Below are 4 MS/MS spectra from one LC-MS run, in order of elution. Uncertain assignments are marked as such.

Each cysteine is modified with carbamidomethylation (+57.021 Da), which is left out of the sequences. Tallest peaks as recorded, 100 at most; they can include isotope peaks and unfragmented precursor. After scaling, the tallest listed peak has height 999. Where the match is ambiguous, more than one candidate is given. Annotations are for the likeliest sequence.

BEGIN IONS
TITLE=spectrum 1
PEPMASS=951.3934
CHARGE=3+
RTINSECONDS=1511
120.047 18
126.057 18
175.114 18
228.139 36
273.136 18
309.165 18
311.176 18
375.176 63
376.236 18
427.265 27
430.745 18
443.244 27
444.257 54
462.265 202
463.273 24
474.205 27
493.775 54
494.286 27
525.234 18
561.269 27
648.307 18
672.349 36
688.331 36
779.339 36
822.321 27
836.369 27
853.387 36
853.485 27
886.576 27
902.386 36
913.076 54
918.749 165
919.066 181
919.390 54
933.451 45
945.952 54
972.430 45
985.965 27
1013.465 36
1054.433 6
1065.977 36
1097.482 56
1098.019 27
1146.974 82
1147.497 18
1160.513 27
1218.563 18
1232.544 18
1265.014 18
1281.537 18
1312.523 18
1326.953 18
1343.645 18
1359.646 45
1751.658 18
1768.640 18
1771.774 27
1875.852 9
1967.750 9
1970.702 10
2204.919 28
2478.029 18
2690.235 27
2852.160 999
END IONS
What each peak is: 443.24 [y_7^2+], 493.78 [y_8^2+], 1359.65 [y_11], 2204.92 [y_18], 2478.03 [y_20], 228.14 [b_2], 375.18 [b_3], 1751.66 [b_14], 972.43 [y_17-98^2+], 1097.48 [y_19-98^2+], 311.18 [b_3-64], 918.75 [prec-98^3+]
ID: LNM(ox)WSYGDVES(ph)DEEDTPRRPM(ox)GR
Assignment confidence: medium, 80%
Other contenders: LNM(ox)WS(ph)YGDVESDEEDTPRRPM(ox)GR, very low, 5%; other, very low, 15%
Measured neutral mass: 2851.158 Da

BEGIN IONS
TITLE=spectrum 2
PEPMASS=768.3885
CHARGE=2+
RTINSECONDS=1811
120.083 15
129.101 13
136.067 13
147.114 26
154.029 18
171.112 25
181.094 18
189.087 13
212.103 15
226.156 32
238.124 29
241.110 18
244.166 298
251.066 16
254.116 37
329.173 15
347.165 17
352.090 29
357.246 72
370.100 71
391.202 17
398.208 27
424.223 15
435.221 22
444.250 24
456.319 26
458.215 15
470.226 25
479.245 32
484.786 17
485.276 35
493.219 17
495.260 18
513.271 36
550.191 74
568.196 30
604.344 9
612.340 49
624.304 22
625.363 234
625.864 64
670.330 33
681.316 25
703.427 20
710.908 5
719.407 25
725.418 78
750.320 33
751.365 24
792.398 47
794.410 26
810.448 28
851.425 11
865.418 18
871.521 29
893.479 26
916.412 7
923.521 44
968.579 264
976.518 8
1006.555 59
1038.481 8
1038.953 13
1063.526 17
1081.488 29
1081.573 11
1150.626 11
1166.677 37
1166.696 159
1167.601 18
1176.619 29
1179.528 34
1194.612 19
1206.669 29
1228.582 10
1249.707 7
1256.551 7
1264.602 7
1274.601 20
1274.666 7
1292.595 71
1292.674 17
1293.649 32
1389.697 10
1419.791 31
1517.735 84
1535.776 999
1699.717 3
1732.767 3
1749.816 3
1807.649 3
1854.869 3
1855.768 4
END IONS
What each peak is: 147.11 [y_1], 244.17 [y_2], 357.25 [y_3], 456.32 [y_4], 871.52 [y_9], 968.58 [y_10], 484.79 [y_10^2+], 1166.68 [y_12], 189.09 [b_2], 370.10 [b_3], 568.20 [b_5], 1179.53 [b_12], 1292.60 [b_13], 129.10 [y_1-18], 226.16 [y_2-18], 1249.71 [y_13-98], 625.36 [y_13-98^2+], 352.09 [b_3-18], 470.23 [b_5-98], 550.19 [b_5-18], 1081.57 [b_12-98], 1194.61 [b_13-98], 1274.60 [b_13-18], 719.41 [prec-98^2+], 1535.78 [prec], 625.86 [y_13-98^2+ isotope]
ID: STT(ph)PTPTGSGLVIPK
Assignment confidence: high, 98%
PTMs: phosphorylation on T3 | Share of listed intensity explained: 61% | Measured neutral mass: 1534.762 Da

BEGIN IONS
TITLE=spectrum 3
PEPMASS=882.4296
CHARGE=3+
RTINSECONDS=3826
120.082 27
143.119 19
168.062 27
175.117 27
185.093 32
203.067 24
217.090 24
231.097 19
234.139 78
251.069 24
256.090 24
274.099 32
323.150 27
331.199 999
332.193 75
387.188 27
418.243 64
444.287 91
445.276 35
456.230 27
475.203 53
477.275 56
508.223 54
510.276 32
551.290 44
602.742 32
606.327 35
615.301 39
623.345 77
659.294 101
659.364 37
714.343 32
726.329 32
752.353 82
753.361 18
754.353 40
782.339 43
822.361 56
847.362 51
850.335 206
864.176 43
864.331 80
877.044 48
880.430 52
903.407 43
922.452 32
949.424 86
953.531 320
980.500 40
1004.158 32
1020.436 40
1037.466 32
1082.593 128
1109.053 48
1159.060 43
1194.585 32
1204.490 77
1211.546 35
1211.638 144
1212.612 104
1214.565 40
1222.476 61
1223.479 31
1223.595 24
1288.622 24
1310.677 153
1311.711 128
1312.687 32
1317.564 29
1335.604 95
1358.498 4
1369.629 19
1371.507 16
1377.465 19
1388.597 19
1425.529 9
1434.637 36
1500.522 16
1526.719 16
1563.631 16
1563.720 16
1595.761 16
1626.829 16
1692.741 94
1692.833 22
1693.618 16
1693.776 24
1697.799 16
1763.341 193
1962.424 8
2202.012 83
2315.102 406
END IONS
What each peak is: 331.20 [y_3], 444.29 [y_4], 953.53 [y_9], 477.28 [y_9^2+], 1082.59 [y_10], 1211.64 [y_11], 606.33 [y_11^2+], 1310.68 [y_12], 850.34 [b_7], 949.42 [b_8], 475.20 [b_8^2+], 1020.44 [b_9], 1222.48 [b_11], 1335.60 [b_12], 1434.64 [b_13], 1563.72 [b_14], 782.34 [b_14^2+], 1692.74 [b_15], 2202.01 [b_20], 2315.10 [b_21], 1194.59 [y_11-17], 752.35 [b_7-98], 922.45 [b_9-98], 1204.49 [b_11-18], 602.74 [b_11-18^2+], 1317.56 [b_12-18], 659.29 [b_12-18^2+], 1109.05 [b_21-98^2+], 185.09 [internal PS], 203.07 [internal DS], 387.19 [internal ADSI], 753.36 [b_7-98 isotope], 1223.48 [b_11 isotope]
ID: S(ph)PKDDQVVADSIVEEPQNGIIPSK
Assignment confidence: fairly high, 90%
PTMs: phosphorylation on S1 | Share of listed intensity explained: 62% | Measured neutral mass: 2644.267 Da

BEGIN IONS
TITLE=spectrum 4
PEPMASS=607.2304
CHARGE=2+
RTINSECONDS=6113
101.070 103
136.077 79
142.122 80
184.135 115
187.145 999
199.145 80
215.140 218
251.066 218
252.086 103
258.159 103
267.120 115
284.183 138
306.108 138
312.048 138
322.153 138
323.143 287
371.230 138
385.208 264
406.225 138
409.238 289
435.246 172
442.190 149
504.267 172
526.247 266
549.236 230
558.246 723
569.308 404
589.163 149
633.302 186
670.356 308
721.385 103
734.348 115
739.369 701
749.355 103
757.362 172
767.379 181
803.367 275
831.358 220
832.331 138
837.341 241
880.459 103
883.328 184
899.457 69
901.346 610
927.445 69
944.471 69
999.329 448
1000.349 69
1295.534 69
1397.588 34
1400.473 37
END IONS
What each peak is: 322.15 [y_2], 832.33 [y_6], 999.33 [y_7], 215.14 [b_2], 258.16 [y_2-64], 504.27 [y_4-98], 633.30 [y_5-98], 734.35 [y_6-98], 901.35 [y_7-98], 385.21 [b_4-98], 187.15 [a_2], 558.25 [prec-98^2+]
ID: TLS(ph)TES(ph)LM(ox)R
Assignment confidence: high, 98%
PTMs: phosphorylation on S3, phosphorylation on S6 and oxidation on M8 | Share of listed intensity explained: 39% | Measured neutral mass: 1212.446 Da

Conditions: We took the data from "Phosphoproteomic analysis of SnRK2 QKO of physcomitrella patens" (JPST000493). Sample conditions: organism: Physcomitrella patens. Digestion: trypsin. The peptides were measured on TripleTOF 5600.